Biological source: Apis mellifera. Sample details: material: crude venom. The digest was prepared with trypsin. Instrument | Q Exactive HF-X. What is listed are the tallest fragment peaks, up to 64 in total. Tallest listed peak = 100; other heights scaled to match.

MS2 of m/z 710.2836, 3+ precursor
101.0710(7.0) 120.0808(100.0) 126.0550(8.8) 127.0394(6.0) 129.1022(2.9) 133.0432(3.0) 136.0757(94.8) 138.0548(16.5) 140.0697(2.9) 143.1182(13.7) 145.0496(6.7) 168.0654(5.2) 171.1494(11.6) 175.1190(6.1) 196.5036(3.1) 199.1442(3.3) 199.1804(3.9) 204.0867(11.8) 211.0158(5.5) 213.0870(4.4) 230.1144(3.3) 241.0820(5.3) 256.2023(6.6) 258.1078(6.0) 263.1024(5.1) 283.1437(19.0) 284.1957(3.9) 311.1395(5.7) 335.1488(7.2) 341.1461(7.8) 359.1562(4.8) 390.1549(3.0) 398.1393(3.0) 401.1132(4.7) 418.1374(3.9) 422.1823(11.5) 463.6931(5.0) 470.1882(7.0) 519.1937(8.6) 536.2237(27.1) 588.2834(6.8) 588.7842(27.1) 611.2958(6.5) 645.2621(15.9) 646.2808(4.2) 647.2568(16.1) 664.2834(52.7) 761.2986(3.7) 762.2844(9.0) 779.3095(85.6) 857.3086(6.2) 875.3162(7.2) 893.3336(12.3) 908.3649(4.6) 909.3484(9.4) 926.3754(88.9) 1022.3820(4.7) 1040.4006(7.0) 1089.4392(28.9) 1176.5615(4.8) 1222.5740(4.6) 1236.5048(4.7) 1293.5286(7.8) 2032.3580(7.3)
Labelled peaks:
y1 +R 175.12
y2 +C[Carbamidomethyl] 335.15
y3 +S 422.18
y4 +N 536.22
y5 +Q 664.28
y6 +D 779.31
y6²⁺ 390.15
y7 +F 926.38
y7²⁺ 463.69
y8 +Y 1089.44
y9 +F 1236.50
y10 +G 1293.53
b3 +ETQ 359.16
b8 893.33
b9 +F 1040.40
y4-NH3 519.19
y6-H2O 761.30
y6-NH3 762.28
y7-H2O 908.36
y7-NH3 909.35
b2-H2O 213.09
b3-H2O 341.15
b4-H2O 470.19
b8-H2O 875.32
b9-H2O 1022.38
internal TQ 230.11
internal QE 258.11
internal FD 263.10
internal FY-CO 283.14
internal FY 311.14
internal QEC[Carbamidomethyl] 418.14
imm Q 101.07
imm F 120.08
imm C(cam) 133.04
imm Y 136.08
Assignment: ETQEC[Carbamidomethyl]STGFYFDQNSC[Carbamidomethyl]R 99%
Mods: carbamidomethylation on C5 and carbamidomethylation on C16
Theoretical neutral mass: 2127.8262 Da
Precursor mass error: +1.3 ppm
Matched intensity: 75%
Bond coverage: 11 of 16
Organism: Apis mellifera
Measured neutral mass: 2127.829 Da
Residues whose order the peaks leave open: E1-Q3, E4-T7